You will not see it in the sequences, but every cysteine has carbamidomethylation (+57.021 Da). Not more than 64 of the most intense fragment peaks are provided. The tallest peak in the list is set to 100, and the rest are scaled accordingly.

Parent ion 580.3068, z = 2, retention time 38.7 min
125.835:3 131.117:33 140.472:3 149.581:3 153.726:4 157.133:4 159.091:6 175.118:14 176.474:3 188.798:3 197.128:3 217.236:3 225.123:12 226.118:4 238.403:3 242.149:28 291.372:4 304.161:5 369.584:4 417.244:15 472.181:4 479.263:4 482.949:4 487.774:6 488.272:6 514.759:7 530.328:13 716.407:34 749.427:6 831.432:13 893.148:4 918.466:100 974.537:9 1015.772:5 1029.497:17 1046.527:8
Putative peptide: LQSDWILER (99%)
Chemical formula: C52H82N14O16
Mass error: -3.7 ppm
Matched intensity: 68%
Bonds covered: 8 of 8
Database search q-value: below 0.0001
Order taken from the database: none
Peak assignments:
125.835 3 n/a
131.117 33 n/a
140.472 3 n/a
149.581 3 n/a
153.726 4 n/a
157.133 4 n/a
159.091 6 imm(W)
175.118 14 y1
176.474 3 n/a
188.798 3 n/a
197.128 3 n/a
217.236 3 n/a
225.123 12 b2-NH3
226.118 4 n/a
238.403 3 n/a
242.149 28 b2
291.372 4 n/a
304.161 5 y2
369.584 4 n/a
417.244 15 y3
472.181 4 n/a
479.263 4 n/a
482.949 4 n/a
487.774 6 n/a
488.272 6 n/a
514.759 7 y8-H2O^2+
530.328 13 y4
716.407 34 y5
749.427 6 n/a
831.432 13 y6
893.148 4 n/a
918.466 100 y7
974.537 9 n/a
1015.772 5 n/a
1029.497 17 y8-NH3
1046.527 8 y8

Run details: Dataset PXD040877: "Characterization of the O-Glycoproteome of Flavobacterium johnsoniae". The sample material stems from Flavobacterium johnsoniae UW101. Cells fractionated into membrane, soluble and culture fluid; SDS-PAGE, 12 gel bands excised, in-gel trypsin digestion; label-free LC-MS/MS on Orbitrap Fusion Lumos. The proteins underwent trypsin digestion. These spectra were measured on Orbitrap Fusion Lumos.